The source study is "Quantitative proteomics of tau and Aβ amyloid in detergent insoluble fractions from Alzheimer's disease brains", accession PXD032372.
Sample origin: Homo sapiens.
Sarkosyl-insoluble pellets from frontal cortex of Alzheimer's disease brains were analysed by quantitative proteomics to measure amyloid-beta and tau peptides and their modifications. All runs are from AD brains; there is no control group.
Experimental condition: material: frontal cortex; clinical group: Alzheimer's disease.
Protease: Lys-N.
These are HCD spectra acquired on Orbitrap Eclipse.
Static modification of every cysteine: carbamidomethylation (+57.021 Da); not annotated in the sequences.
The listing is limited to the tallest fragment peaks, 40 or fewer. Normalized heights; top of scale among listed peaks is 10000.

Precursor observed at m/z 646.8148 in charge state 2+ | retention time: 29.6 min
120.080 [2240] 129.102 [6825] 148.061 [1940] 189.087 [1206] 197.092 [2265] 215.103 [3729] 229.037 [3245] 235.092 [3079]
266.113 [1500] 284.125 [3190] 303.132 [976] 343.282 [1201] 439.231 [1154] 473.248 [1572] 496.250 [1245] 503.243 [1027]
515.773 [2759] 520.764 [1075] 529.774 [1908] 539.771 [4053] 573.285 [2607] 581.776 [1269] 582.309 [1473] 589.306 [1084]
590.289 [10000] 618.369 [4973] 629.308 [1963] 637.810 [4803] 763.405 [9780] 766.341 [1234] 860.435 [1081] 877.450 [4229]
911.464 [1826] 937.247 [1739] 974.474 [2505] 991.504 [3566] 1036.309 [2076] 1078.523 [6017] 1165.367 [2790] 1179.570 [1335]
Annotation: {"148.06": "y1", "235.09": "y2", "763.41": "y6", "877.45": "y7", "439.23": "y7++", "991.50": "y8", "496.25": "y8++", "1078.52": "y9", "539.77": "y9++", "1179.57": "y10", "590.29": "y10++", "215.10": "b2", "911.46": "b8", "529.77": "b9++", "573.29": "b10++", "860.44": "y7-NH3", "974.47": "y8-NH3", "581.78": "y10-NH3++", "197.09": "b2-H2O", "284.13": "b3-H2O", "766.34": "b7-NH3", "520.76": "b9-H2O++", "637.81": "precursor-H2O++", "189.09": "int(TS)", "303.13": "int(TSN)", "120.08": "Imm-F"}
Likeliest peptide: (ac)-ATSNNPRKFSE, probability 0.99
Chemical formula: C54H85N17O20
Precursor mass error: -0.5 ppm
Bond coverage: 8 of 10
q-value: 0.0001
Protein match: CREB-regulated transcription coactivator 1 (CRTC1, Q6UUV9)